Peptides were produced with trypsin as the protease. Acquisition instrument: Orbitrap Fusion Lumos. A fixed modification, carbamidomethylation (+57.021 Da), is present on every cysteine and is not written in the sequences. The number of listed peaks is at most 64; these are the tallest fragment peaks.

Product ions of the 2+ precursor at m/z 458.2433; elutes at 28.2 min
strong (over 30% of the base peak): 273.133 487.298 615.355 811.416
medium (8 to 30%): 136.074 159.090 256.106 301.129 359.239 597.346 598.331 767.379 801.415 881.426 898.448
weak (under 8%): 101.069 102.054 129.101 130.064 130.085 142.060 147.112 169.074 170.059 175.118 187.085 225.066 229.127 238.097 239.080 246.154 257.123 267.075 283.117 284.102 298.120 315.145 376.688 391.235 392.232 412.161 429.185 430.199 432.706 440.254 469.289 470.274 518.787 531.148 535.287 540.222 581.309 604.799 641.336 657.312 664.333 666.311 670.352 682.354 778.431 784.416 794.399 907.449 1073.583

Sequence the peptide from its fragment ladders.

Precursor record: m/z 458.2433 | charge 2+ | neutral mass 914.472 Da.

y-ion series, C-terminus onward, starting at 19.018 (water plus a proton):
y1 175.118: +156.100 = R
y2 246.154: +71.036 = A
y3 359.239: +113.085 = L/I
y4 487.298: +128.059 = Q
y5 615.355: +128.057 = Q
Beyond the last y ion, up to the whole peptide (MH+): 300.12 = a gap that fits H + Y, or N + W (order open)

From the N-terminus, the b series, with one proton (1.007) as its origin:
b2 301.129: +300.122 = a gap that fits H + Y, or N + W (order open)
b3 429.185: +128.056 = Q

Combined: [gap 300.122]QQLAR. These steps give only the mass of each gap. Any L could be I.

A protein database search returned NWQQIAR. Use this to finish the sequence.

- NW: calculated 300.122, observed 300.122
Whole peptide: calculated 914.472 Da, measured 914.472.

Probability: 0.99
Explained peaks: 175.118 y1 +R, 246.154 y2 +A, 359.239 y3 +I, 487.298 y4 +Q, 615.355 y5 +Q, 301.129 b2 +NW, 429.185 b3 +Q, 229.127 y2-NH3, 469.289 y4-H2O, 470.274 y4-NH3, 598.331 y5-NH3, 784.416 y6-NH3, 283.117 b2-H2O, 284.102 b2-NH3, 412.161 b3-NH3, 540.222 b4-NH3, 273.133 a2, 257.123 int. QQ, 315.145 int. WQ, 101.069 immonium Q, 159.090 immonium W